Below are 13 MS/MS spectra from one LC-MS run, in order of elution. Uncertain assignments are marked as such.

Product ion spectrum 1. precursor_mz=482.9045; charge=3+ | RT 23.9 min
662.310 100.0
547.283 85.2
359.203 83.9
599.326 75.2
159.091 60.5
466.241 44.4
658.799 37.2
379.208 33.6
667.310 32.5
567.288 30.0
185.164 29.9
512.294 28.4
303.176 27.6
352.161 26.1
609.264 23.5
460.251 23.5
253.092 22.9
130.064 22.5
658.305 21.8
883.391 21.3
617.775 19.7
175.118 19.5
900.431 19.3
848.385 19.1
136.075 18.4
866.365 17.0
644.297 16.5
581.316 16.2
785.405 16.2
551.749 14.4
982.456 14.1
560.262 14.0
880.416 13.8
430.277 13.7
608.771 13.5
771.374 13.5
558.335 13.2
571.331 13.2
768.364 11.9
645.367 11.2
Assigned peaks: 466.241 -> y3 | 658.799 -> y11-NH3++ | 667.310 -> y11++ | 567.288 -> y4 | 185.164 -> a2 | 303.176 -> y2 | 352.161 -> int(VDH) | 609.264 -> y10-NH3++ | 658.305 -> y11-H2O++ | 883.391 -> y7 | 617.775 -> y10++ | 175.118 -> y1 | 136.075 -> immonium Y | 866.365 -> y7-NH3 | 551.749 -> y9-NH3++ | 982.456 -> y8 | 560.262 -> y9++ | 880.416 -> b8 | 608.771 -> y10-H2O++ | 768.364 -> y6
Possible sequences:
  IVDHVDSNTYQR, confident
Mods: none
Elemental formula: C61H95N19O22
Monoisotopic mass: 1445.6899 Da
Bond coverage: 10 of 11
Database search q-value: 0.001
Order not shown by the fragments: S7-N8
Another precursor seems to contribute: LRNQSWDSTPSR/3 at m/z 482.91, with 359.203 -> y3 | 460.251 -> y4 | 512.294 -> b4 | 547.283 -> y5 | 599.326 -> b5 | 662.310 -> y6 | 785.405 -> b6 | 848.385 -> y7 | 900.431 -> b7

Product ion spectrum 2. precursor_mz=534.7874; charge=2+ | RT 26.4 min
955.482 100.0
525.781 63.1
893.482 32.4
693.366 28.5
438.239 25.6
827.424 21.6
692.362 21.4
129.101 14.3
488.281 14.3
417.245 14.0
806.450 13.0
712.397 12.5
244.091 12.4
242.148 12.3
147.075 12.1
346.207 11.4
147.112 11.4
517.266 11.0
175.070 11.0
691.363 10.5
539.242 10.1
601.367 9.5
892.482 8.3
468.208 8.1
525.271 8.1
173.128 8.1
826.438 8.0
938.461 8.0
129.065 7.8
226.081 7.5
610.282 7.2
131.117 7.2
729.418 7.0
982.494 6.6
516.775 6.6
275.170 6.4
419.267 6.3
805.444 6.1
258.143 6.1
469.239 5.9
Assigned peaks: 955.482 -> y9 | 525.781 -> precursor-H2O++ | 827.424 -> y8 | 129.101 -> y1-H2O | 488.281 -> y5 | 417.245 -> y4 | 712.397 -> y7 | 244.091 -> int(QD) | 242.148 -> b2 | 346.207 -> y3 | 147.112 -> y1 | 601.367 -> y6 | 468.208 -> b4 | 938.461 -> y9-NH3 | 275.170 -> y2 | 258.143 -> y2-NH3 | 469.239 -> y9-H2O++
Possible sequences:
  IQDQ(-nh3)LAAAQK, likely

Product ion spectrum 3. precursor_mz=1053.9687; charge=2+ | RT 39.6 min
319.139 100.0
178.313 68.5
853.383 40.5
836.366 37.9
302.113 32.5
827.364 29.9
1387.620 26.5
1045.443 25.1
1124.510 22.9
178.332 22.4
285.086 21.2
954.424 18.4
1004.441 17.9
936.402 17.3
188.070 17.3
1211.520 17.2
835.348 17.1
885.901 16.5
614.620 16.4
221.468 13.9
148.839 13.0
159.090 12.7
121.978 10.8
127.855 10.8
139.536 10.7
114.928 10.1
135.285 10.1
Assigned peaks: 319.139 -> y2 | 853.383 -> b8 | 836.366 -> b8-NH3 | 302.113 -> y2-NH3 | 1387.620 -> b14 | 1045.443 -> precursor-NH3++ | 1124.510 -> b11-H2O | 954.424 -> b9 | 936.402 -> b9-H2O | 1211.520 -> b12-H2O | 885.901 -> b19-H2O++ | 159.090 -> immonium W
Possible sequences:
  LASHNSNETTSSGTGGTSVNW, possible

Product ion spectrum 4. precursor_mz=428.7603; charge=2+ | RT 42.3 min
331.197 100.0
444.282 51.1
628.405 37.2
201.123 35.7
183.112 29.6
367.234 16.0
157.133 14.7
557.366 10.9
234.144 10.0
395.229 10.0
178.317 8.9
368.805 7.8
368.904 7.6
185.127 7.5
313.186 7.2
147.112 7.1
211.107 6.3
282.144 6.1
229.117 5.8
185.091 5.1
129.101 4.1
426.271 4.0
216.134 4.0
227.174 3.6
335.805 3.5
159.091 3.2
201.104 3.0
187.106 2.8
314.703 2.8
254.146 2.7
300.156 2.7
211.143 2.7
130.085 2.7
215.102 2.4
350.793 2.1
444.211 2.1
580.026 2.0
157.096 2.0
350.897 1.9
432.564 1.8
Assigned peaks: 331.197 -> y3 | 444.282 -> y4 | 628.405 -> y6 | 201.123 -> a2 | 157.133 -> int(AI-CO) | 557.366 -> y5 | 234.144 -> y2 | 395.229 -> b4-H2O | 185.127 -> int(AI) | 313.186 -> y3-H2O | 147.112 -> y1 | 211.107 -> b2-H2O | 282.144 -> b3-H2O | 229.117 -> b2 | 185.091 -> int(PS) | 129.101 -> y1-H2O | 426.271 -> y4-H2O | 216.134 -> y2-H2O | 227.174 -> int(II) | 314.703 -> y6++ | 300.156 -> b3 | 211.143 -> int(IP) | 130.085 -> y1-NH3 | 157.096 -> int(PS-CO)
Possible sequences:
  EVAIIPSK, confident
Mods: none
Elemental formula: C39H69N9O12
Monoisotopic mass: 855.5066 Da
Bond coverage: 6 of 7
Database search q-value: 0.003
Peptide ends: one end was not made by the enzyme
Order not shown by the fragments: E1-V2

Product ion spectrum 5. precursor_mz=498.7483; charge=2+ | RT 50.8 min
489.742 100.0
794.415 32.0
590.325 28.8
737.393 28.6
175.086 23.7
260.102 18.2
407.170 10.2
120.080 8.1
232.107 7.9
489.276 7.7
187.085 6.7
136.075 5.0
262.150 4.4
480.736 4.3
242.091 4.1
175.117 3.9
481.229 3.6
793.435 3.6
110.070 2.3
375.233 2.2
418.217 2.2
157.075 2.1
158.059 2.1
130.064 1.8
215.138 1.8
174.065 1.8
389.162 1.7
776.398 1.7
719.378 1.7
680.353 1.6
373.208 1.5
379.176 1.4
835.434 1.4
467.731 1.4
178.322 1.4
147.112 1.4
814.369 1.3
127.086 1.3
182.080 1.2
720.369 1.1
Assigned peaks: 489.742 -> precursor-H2O++ | 794.415 -> y7 | 590.325 -> y5 | 737.393 -> y6 | 175.086 -> a1 | 260.102 -> b2 | 407.170 -> b3 | 120.080 -> immonium F | 232.107 -> a2 | 489.276 -> y4 | 262.150 -> y2 | 242.091 -> b2-H2O | 175.117 -> y1 | 375.233 -> y3 | 389.162 -> b3-H2O | 776.398 -> y7-H2O | 719.378 -> y6-H2O | 379.176 -> a3 | 720.369 -> y6-NH3
Possible sequences:
  W(ox)GFTNLSR, probable
Mods: oxidation on W1
Elemental formula: C45H65N13O13
Monoisotopic mass: 995.4825 Da
Bond coverage: 7 of 7
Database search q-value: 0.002
Order not shown by the fragments: none

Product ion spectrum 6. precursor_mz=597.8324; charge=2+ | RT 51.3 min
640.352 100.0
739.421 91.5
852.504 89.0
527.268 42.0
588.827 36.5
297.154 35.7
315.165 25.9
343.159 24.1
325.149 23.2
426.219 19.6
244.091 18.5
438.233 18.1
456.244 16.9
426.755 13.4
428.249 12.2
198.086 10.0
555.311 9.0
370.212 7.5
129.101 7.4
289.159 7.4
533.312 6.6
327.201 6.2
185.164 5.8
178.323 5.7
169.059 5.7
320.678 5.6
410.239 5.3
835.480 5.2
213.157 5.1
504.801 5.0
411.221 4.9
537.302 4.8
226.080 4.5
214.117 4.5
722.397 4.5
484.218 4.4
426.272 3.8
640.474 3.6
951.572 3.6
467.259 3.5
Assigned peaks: 640.352 -> y5 | 739.421 -> y6 | 852.504 -> y7 | 527.268 -> y4 | 588.827 -> precursor-H2O++ | 315.165 -> a4 | 343.159 -> b4 | 325.149 -> b4-H2O | 426.219 -> y3 | 244.091 -> b3 | 438.233 -> b5-H2O | 456.244 -> b5 | 426.755 -> y7++ | 428.249 -> a5 | 555.311 -> b6 | 370.212 -> y6++ | 289.159 -> y2 | 533.312 -> y10++ | 327.201 -> int(GGVL) | 185.164 -> int(VL-CO) | 169.059 -> b2-H2O | 320.678 -> y5++ | 835.480 -> y7-NH3 | 213.157 -> int(VL) | 504.801 -> y9++ | 537.302 -> b6-H2O | 226.080 -> b3-H2O | 214.117 -> int(GGV) | 722.397 -> y6-NH3 | 951.572 -> y8
Possible sequences:
  EGGVLVITHNR, confident
Mods: none
Elemental formula: C51H87N17O16
Monoisotopic mass: 1193.6517 Da
Bond coverage: 9 of 10
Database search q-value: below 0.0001
Peptide ends: one end was not made by the enzyme
Order not shown by the fragments: N10-R11

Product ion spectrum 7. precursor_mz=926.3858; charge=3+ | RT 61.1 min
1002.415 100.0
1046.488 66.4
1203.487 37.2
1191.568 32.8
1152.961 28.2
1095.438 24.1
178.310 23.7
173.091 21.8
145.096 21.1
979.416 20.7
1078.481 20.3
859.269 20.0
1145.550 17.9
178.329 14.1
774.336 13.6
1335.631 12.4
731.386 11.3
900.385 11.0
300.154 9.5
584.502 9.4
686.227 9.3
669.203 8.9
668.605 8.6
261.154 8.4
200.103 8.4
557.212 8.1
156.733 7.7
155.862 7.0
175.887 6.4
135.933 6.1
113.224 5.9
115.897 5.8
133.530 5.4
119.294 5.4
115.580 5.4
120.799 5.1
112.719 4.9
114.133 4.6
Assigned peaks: 1002.415 -> y16++ | 1046.488 -> y10 | 1203.487 -> y20++ | 1152.961 -> y19++ | 1095.438 -> y18++ | 173.091 -> b2 | 145.096 -> a2 | 859.269 -> int(PC(nem)C(nem)DW(kyn)) | 1145.550 -> y11 | 774.336 -> b8 | 1335.631 -> y12 | 731.386 -> y7 | 669.203 -> int(PC(nem)C(nem)D) | 200.103 -> int(AQ)
Possible sequences:
  TAAQTDGEPC(nem)C(nem)DW(kyn)VGEEGAGHYVK, possible

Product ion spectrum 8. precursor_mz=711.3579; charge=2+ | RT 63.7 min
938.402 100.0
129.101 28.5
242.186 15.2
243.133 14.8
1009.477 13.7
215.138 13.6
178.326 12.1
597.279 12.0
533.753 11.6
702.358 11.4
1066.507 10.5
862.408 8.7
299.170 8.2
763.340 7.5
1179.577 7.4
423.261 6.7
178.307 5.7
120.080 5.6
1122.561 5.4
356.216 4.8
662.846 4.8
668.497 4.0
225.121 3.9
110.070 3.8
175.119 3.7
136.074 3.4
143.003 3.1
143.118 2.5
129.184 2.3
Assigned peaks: 938.402 -> y8 | 242.186 -> int(LK) | 243.133 -> b2 | 215.138 -> a2 | 597.279 -> y5 | 533.753 -> y9++ | 702.358 -> precursor-H2O++ | 1066.507 -> y9 | 1179.577 -> y10 | 120.080 -> immonium F | 356.216 -> b3 | 225.121 -> b2-H2O | 175.119 -> y1
Possible sequences:
  EILKPEDFGMSR, probable
Mods: none
Elemental formula: C62H100N16O20S
Monoisotopic mass: 1420.7021 Da
Bond coverage: 5 of 11
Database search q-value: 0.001
Peptide ends: one end was not made by the enzyme
Order not shown by the fragments: E1-I2, P5-D7, F8-S11

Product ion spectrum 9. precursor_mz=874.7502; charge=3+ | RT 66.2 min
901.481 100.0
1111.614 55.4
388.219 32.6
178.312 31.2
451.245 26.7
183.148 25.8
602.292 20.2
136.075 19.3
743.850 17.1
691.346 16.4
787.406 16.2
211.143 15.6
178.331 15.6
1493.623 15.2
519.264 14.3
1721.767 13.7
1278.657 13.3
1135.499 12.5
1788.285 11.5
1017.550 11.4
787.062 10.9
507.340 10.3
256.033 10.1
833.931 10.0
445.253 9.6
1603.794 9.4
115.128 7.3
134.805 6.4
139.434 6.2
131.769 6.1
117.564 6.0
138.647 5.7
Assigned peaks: 901.481 -> y9 | 1111.614 -> y11 | 388.219 -> y4 | 451.245 -> y9++ | 183.148 -> int(LP-CO) | 602.292 -> b5 | 136.075 -> immonium Y | 691.346 -> y7 | 787.406 -> y8-NH3 | 211.143 -> int(LP) | 1493.623 -> b14-H2O | 519.264 -> y5 | 1721.767 -> b16 | 1135.499 -> b10
Possible sequences:
  YTSHLPN(deam)GTYDSSSPIPLTAMPGSK, probable
Mods: deamidation on N7
Elemental formula: C115H176N28O40S
Monoisotopic mass: 2621.2319 Da
Bond coverage: 7 of 24
Order not shown by the fragments: Y1-L5, P6-Y10, D11-S14, P15-I16, P17-L18, T19-A20, P22-K25

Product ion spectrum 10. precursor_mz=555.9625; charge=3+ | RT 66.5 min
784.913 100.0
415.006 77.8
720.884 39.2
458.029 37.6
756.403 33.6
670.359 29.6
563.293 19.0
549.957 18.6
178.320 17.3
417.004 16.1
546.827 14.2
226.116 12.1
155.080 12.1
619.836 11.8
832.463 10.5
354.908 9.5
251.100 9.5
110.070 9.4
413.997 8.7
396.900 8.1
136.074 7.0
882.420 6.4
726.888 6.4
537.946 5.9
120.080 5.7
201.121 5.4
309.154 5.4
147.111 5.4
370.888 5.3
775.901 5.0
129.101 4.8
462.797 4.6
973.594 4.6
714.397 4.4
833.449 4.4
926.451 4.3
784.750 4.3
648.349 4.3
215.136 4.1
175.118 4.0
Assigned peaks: 784.913 -> y15++ | 720.884 -> y13++ | 756.403 -> y14++ | 670.359 -> y12++ | 563.293 -> y10++ | 549.957 -> precursor-H2O+++ | 226.116 -> b3 | 155.080 -> b2 | 619.836 -> y11++ | 120.080 -> immonium F | 309.154 -> b4-H2O | 775.901 -> y15-H2O++ | 833.449 -> y7-NH3 | 175.118 -> y1
Possible sequences:
  PGATTITSSMLGAFRR, probable
Mods: none
Elemental formula: C71H120N22O22S
Monoisotopic mass: 1664.8668 Da
Bond coverage: 7 of 15
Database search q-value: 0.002
Order not shown by the fragments: T7-R15

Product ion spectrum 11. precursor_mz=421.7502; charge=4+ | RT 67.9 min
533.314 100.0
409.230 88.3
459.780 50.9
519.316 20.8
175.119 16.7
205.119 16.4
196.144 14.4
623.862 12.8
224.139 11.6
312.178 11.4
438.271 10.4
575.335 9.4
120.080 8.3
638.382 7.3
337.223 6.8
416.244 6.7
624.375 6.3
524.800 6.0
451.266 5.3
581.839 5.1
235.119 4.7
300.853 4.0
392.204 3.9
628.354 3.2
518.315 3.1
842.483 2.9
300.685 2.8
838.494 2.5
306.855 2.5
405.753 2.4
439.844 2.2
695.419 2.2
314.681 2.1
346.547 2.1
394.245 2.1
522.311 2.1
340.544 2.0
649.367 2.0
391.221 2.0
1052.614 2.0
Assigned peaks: 533.314 -> b9++ | 409.230 -> y3 | 459.780 -> b8++ | 519.316 -> y13+++ | 175.119 -> y1 | 205.119 -> y3++ | 623.862 -> y10++ | 224.139 -> b2-H2O | 312.178 -> y2 | 438.271 -> b4 | 575.335 -> y9++ | 120.080 -> immonium F | 638.382 -> b11++ | 337.223 -> b3-H2O | 416.244 -> y10+++ | 524.800 -> b9-NH3++ | 451.266 -> b8-NH3++ | 581.839 -> b10++ | 235.119 -> int(PH) | 392.204 -> y3-NH3 | 628.354 -> int(PNLRF) | 518.315 -> y8++ | 522.311 -> y4 | 649.367 -> b6 | 391.221 -> y3-H2O
Possible sequences:
  QLLT(-h2o)PNLRFPLPHR, likely

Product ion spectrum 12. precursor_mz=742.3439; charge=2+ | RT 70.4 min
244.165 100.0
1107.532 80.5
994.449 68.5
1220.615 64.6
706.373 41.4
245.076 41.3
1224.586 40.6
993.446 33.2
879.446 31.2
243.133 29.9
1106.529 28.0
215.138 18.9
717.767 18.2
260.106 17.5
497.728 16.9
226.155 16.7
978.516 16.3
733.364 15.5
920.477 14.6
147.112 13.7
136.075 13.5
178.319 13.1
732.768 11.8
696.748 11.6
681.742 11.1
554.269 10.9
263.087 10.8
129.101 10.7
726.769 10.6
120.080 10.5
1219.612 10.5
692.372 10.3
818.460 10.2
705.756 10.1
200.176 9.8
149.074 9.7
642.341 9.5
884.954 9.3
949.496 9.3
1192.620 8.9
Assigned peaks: 879.446 -> y7 | 978.516 -> y8 | 147.112 -> y1 | 129.101 -> y1-H2O | 120.080 -> immonium F
Possible sequences:
  M(ox)QC(nem)VDVEFLEK via the M+2 peak, unlikely

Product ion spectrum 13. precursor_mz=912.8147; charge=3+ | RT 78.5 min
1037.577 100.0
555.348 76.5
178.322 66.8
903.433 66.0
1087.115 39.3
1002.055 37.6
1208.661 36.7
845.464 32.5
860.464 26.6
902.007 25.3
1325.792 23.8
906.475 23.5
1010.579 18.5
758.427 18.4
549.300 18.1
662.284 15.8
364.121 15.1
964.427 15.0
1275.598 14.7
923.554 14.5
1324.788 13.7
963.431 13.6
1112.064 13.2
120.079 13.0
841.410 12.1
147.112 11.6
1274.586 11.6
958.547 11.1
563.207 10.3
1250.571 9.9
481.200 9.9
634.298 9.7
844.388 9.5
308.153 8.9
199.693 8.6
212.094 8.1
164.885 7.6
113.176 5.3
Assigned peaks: 1037.577 -> y21++ | 555.348 -> y5 | 1087.115 -> y22++ | 1002.055 -> y20++ | 1208.661 -> y24++ | 845.464 -> y17++ | 902.007 -> y18++ | 906.475 -> precursor-H2O+++ | 1010.579 -> y10 | 758.427 -> y15++ | 662.284 -> b6 | 923.554 -> y9 | 147.112 -> y1 | 958.547 -> y19++ | 563.207 -> b5
Possible sequences:
  ATM(ox)DQVASLLSSPSHALSPSAIPPTLK via the M+1 peak, possible
  ATM(ox)DQVASLLSSPSHAISPSAIPPTLK via the M+1 peak, unlikely
The sequence fits with Ile and with Leu.

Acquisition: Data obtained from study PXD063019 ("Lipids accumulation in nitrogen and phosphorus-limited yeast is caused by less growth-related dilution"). The study's record names Yarrowia lipolytica and Rhodotorula toruloides. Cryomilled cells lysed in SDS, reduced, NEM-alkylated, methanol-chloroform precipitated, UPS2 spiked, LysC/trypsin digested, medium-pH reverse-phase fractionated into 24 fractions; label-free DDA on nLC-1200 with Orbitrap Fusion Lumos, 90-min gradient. Sample conditions: strain: IFO0880; material: cells; method: label-free data-dependent acquisition, Orbitrap Fusion Lumos. For digestion, trypsin was used. Fragmentation technique: HCD.